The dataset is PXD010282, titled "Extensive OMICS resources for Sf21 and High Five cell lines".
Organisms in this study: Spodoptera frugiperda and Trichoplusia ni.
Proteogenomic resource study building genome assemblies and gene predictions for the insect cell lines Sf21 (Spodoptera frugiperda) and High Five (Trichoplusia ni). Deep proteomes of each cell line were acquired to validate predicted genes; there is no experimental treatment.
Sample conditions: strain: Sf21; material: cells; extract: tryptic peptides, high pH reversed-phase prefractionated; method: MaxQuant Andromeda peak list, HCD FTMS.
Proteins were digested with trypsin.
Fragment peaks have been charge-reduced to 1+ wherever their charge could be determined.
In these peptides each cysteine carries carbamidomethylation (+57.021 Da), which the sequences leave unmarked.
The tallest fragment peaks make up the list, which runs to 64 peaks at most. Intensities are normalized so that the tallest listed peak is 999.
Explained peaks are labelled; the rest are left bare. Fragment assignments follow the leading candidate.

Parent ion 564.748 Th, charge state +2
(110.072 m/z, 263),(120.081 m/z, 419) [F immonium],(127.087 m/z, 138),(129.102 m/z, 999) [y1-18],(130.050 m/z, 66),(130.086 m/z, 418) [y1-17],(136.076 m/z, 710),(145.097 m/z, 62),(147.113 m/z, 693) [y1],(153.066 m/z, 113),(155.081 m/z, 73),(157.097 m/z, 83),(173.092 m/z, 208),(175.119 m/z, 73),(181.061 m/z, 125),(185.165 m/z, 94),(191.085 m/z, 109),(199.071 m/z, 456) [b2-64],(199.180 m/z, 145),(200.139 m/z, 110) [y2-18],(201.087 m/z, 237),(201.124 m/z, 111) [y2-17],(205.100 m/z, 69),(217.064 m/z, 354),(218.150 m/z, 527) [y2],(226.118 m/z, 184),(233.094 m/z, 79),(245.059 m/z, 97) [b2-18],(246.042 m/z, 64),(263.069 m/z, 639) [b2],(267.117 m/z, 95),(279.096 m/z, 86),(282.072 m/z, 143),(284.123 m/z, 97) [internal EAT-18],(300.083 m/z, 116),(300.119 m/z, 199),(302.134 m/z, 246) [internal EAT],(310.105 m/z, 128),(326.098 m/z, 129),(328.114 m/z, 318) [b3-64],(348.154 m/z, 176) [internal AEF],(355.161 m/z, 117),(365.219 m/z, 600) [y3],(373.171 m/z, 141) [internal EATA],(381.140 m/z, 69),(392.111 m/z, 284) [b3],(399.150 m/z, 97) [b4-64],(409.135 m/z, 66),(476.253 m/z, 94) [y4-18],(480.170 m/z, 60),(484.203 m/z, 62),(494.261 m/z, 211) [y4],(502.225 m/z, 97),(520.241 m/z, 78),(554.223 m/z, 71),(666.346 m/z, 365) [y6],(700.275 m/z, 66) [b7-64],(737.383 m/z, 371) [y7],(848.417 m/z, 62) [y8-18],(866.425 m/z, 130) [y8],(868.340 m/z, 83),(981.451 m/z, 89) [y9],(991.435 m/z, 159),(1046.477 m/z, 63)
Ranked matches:
  M(+15.99)DEATAEFAK: high
Formula: C47H73N11O19S
Calculated mass: 1127.4805 Da
Share of listed intensity explained: 61%
Cleavages seen: 8 of 9
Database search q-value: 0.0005
From protein: Mitochondrial import receptor subunit TOM70 (SFRICE005413.2, A0A2H1VZ49)
Protein positions: 357-366